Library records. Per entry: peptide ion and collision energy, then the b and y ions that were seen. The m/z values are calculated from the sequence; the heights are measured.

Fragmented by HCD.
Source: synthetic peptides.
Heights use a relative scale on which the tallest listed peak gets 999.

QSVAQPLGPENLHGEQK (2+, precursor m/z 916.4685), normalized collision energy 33
147.113 : 101 [y1]; 216.098 : 155 [b2]
275.171 : 112 [y2]; 315.166 : 211 [b3]
386.203 : 223 [b4]; 461.235 : 83 [y4]
514.262 : 116 [b5]; 598.294 : 258 [y5]
659.841 : 80 [y12²⁺]; 825.421 : 93 [y7]
1051.517 : 200 [y9]; 1108.538 : 314 [y10]
1221.622 : 140 [y11]; 1318.675 : 999 [y12]

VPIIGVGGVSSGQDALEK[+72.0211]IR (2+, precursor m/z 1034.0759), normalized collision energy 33
175.119 : 249 [y1]; 197.128 : 755 [b2]
288.203 : 73 [y2]; 310.213 : 471 [b3]
423.297 : 155 [b4]; 480.318 : 332 [b5]
488.319 : 192 [y3]; 579.386 : 53 [b6]
617.362 : 83 [y4]; 636.408 : 19 [b7]
693.429 : 57 [b8]; 730.446 : 100 [y5]
792.498 : 25 [b9]; 801.483 : 612 [y6]
879.473 : 17 [y17²⁺]; 916.510 : 126 [y7]
984.542 : 22 [y19²⁺]; 1044.568 : 60 [y8]
1101.590 : 244 [y9]; 1188.622 : 252 [y10]
1275.654 : 703 [y11]; 1374.722 : 140 [y12]
1431.744 : 294 [y13]; 1488.765 : 999 [y14]
1587.834 : 184 [y15]; 1644.855 : 784 [y16]
1757.939 : 216 [y17]; 1871.023 : 83 [y18]

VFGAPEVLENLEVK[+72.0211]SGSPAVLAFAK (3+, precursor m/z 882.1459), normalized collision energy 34
147.113 : 229 [y1]; 183.113 : 87 [y3²⁺]
218.150 : 121 [y2]; 247.144 : 251 [b2]
304.166 : 595 [b3]; 365.218 : 219 [y3]
375.203 : 183 [b4]; 408.753 : 78 [y8²⁺]
436.255 : 275 [y4]; 549.340 : 241 [y5]
601.298 : 113 [b6]; 648.408 : 60 [y6]
700.366 : 183 [b7]; 719.445 : 117 [y7]
813.451 : 118 [b8]; 816.498 : 564 [y8]
903.530 : 185 [y9]; 942.493 : 84 [b9]
960.551 : 666 [y10]; 1047.583 : 999 [y11]
1056.536 : 156 [b10]; 1169.620 : 161 [b11]
1247.699 : 347 [y12]; 1298.663 : 108 [b12]
1346.768 : 147 [y13]; 1475.810 : 58 [y14]

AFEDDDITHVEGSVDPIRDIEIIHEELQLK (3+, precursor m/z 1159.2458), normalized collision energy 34
147.113 : 175 [y1]; 219.113 : 453 [b2]
260.197 : 255 [y2]; 348.155 : 59 [b3]
388.255 : 197 [y3]; 463.182 : 115 [b4]
501.340 : 335 [y4]; 578.209 : 57 [b5]
630.382 : 268 [y5]; 693.236 : 267 [b6]
759.425 : 191 [y6]; 806.320 : 93 [b7]
896.484 : 372 [y7]; 907.368 : 113 [b8]
923.525 : 999 [y15²⁺]; 1009.568 : 139 [y8]
1044.427 : 271 [b9]; 1056.479 : 58 [b19²⁺]
1074.089 : 62 [y18²⁺]; 1102.600 : 114 [y19²⁺]
1122.652 : 87 [y9]; 1143.495 : 321 [b10]
1167.121 : 152 [y20²⁺]; 1177.543 : 274 [b21²⁺]
1216.655 : 351 [y21²⁺]; 1234.085 : 264 [b22²⁺]
1251.694 : 64 [y10]; 1272.538 : 219 [b11]
1285.185 : 167 [y22²⁺]; 1290.627 : 178 [b23²⁺]
1335.708 : 191 [y23²⁺]; 1364.778 : 86 [y11]
1544.741 : 52 [b27²⁺]; 1630.687 : 485 [b15]
1846.043 : 98 [y15]

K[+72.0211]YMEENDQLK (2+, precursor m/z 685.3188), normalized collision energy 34
147.113 : 152 [y1]; 260.197 : 66 [y2]
364.187 : 297 [b2]; 388.255 : 121 [y3]
495.227 : 171 [b3]; 503.282 : 97 [y4]
617.325 : 131 [y5]; 624.270 : 27 [b4]
746.368 : 208 [y6]; 753.312 : 18 [b5]
875.411 : 330 [y7]; 1006.451 : 999 [y8]
1169.514 : 409 [y9]

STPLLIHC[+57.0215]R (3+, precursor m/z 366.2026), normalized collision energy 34
175.119 : 385 [y1]; 189.087 : 228 [b2]
236.608 : 294 [y3²⁺]; 293.150 : 125 [y4²⁺]
335.150 : 379 [y2]; 349.692 : 91 [y5²⁺]
406.234 : 61 [y6²⁺]; 454.760 : 18 [y7²⁺]
472.209 : 874 [y3]; 505.284 : 11 [y8²⁺]
585.293 : 834 [y4]; 698.377 : 999 [y5]
811.461 : 445 [y6]

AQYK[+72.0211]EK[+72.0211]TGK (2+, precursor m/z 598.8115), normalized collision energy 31
147.113 : 508 [y1]; 200.103 : 999 [b2]
204.134 : 145 [y2]; 282.145 : 5 [b4²⁺]
305.182 : 190 [y3]; 363.166 : 114 [b3]
417.732 : 74 [y6²⁺]; 446.724 : 16 [b6²⁺]
499.264 : 260 [y7²⁺]; 505.298 : 255 [y4]
563.282 : 166 [b4]; 563.293 : 166 [y8²⁺]
634.341 : 454 [y5]; 692.325 : 13 [b5]
834.457 : 567 [y6]; 892.441 : 2 [b6]
993.489 : 2 [b7]; 997.520 : 655 [y7]
1125.579 : 6 [y8]

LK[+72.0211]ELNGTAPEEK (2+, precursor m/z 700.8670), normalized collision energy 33
147.113 : 110 [y1]; 276.155 : 170 [y2]
314.207 : 566 [b2]; 405.198 : 23 [y3]
443.250 : 466 [b3]; 502.251 : 999 [y4]
556.334 : 33 [b4]; 573.288 : 224 [y5]
644.325 : 35 [y11²⁺]; 670.377 : 14 [b5]
674.336 : 76 [y6]; 731.357 : 303 [y7]
845.400 : 430 [y8]; 899.483 : 11 [b8]
958.484 : 393 [y9]; 1087.527 : 697 [y10]
1287.643 : 65 [y11]

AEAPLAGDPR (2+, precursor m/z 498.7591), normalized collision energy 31
175.119 : 232 [y1]; 201.087 : 340 [b2]
272.124 : 63 [b3]; 272.172 : 999 [y2]
314.674 : 3 [y6²⁺]; 363.201 : 80 [y7²⁺]
398.719 : 17 [y8²⁺]; 444.220 : 27 [y4]
482.261 : 27 [b5]; 515.257 : 96 [y5]
553.298 : 18 [b6]; 628.341 : 50 [y6]
725.346 : 2 [b8]; 725.394 : 172 [y7]
796.431 : 49 [y8]; 822.399 : 4 [b9]

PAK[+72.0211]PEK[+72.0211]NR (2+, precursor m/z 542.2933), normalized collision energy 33
169.097 : 62 [b2]; 175.119 : 63 [y1]
289.162 : 15 [y2]; 358.190 : 52 [y5²⁺]
369.213 : 273 [b3]; 458.248 : 99 [y6²⁺]
466.266 : 6 [b4]; 489.278 : 62 [y3]
595.309 : 5 [b5]; 618.321 : 38 [y4]
715.373 : 999 [y5]; 915.489 : 183 [y6]
986.527 : 188 [y7]

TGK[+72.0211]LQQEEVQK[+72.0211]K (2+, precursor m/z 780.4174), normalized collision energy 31
147.113 : 209 [y1]; 159.076 : 50 [b2]
347.229 : 263 [y2]; 359.193 : 999 [b3]
472.277 : 172 [b4]; 475.287 : 179 [y3]
493.743 : 11 [b8²⁺]; 574.356 : 125 [y4]
600.335 : 49 [b5]; 601.325 : 35 [y9²⁺]
701.383 : 12 [y10²⁺]; 703.398 : 91 [y5]
729.894 : 7 [y11²⁺]; 832.441 : 180 [y6]
857.436 : 37 [b7]; 960.500 : 232 [y7]
986.479 : 39 [b8]; 1085.547 : 26 [b9]
1088.558 : 263 [y8]; 1201.642 : 273 [y9]
1213.606 : 21 [b10]; 1401.758 : 1 [y10]
1413.722 : 6 [b11]; 1458.780 : 2 [y11]

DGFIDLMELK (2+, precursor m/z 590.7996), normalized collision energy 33
147.113 : 292 [y1]; 173.056 : 132 [b2]
260.197 : 344 [y2]; 320.124 : 428 [b3]
389.239 : 162 [y3]; 433.208 : 26 [b4]
520.280 : 218 [y4]; 548.235 : 14 [b5]
633.364 : 329 [y5]; 748.391 : 999 [y6]
861.475 : 707 [y7]; 1008.543 : 55 [y8]